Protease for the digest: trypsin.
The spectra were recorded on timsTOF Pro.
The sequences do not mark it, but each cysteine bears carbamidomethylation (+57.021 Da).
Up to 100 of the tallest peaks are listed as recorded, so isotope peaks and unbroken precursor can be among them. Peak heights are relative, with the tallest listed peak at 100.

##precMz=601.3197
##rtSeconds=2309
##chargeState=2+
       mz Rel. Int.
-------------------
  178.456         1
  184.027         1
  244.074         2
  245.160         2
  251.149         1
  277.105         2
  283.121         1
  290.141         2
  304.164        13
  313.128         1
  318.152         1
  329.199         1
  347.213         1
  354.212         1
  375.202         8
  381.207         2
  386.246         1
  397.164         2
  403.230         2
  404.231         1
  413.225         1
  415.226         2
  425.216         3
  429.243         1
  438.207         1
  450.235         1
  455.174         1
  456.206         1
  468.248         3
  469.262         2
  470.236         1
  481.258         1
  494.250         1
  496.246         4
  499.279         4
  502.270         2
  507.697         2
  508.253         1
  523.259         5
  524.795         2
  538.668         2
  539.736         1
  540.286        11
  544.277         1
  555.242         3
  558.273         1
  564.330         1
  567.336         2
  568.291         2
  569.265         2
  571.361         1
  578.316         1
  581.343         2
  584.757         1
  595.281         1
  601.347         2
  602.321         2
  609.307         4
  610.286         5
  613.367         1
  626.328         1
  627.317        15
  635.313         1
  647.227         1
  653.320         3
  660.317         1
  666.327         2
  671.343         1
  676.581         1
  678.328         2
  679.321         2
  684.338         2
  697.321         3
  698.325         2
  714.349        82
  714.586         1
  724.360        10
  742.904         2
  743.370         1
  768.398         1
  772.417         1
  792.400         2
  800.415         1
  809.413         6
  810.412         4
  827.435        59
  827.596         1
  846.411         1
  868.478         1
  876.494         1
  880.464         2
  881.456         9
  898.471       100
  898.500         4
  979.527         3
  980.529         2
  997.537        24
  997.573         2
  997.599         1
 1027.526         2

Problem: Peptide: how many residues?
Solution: It has 11 residues.

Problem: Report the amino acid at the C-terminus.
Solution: Arginine [R].

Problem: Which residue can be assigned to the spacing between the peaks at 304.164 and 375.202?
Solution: The gap equals 71.038 and corresponds to alanine (A), which has a residue mass of 71.037.

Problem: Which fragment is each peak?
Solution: 290.141 [y2], 403.230 [y3], 540.286 [y4], 627.317 [y5], 714.349 [y6], 827.435 [y7], 898.471 [y8], 997.537 [y9], 499.279 [y9++], 304.164 [b3], 375.202 [b4], 1027.526 [b10], 523.259 [y4-NH3], 609.307 [y5-H2O], 610.286 [y5-NH3], 697.321 [y6-NH3], 809.413 [y7-H2O], 880.464 [y8-H2O], 881.456 [y8-NH3], 979.527 [y9-H2O], 251.149 [int. HL], 425.216 [int. LSSH], 698.325 [y6-NH3 isotope], 810.412 [y7-H2O isotope], 980.529 [y9-H2O isotope]

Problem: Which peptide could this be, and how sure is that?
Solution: GFVALSSHLDR
Confidence: confident

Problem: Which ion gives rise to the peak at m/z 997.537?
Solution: At m/z 997.537 the ion is y9, which denotes the last 9 residues (VALSSHLDR), charge 1+.

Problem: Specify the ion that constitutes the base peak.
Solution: The annotation at m/z 898.471 is y8, which stands for the last 8 residues (ALSSHLDR), charge 1+.

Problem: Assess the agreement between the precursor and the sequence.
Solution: Calculation gives m/z 601.3198, hence an error of -0.2 ppm.